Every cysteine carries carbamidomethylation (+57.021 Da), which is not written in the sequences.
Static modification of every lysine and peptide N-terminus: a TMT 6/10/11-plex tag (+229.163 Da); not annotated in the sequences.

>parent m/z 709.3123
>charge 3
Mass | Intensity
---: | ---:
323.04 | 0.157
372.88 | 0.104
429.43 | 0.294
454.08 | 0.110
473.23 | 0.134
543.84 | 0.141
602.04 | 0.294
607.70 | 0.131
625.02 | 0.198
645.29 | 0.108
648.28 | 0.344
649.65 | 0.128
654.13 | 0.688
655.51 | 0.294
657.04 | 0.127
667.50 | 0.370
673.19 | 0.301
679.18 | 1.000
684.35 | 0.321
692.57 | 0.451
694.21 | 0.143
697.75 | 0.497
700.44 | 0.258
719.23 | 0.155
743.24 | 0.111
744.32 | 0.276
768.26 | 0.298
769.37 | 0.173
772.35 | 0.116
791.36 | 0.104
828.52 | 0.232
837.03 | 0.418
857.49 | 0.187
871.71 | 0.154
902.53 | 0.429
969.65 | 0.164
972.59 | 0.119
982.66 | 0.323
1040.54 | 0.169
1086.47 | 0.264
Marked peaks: no ion series assigned
Best hit: unknown
Precursor neutral mass: 2124.915 Da

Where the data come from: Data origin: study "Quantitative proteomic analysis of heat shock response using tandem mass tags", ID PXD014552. Material from Saccharomyces cerevisiae was analysed. The sample: run type: fraction series; method: TMT 2-plex, multinotch SPS-MS3, Orbitrap Fusion; fraction: super-fraction 7. Fragment tolerance: 0.5 m/z.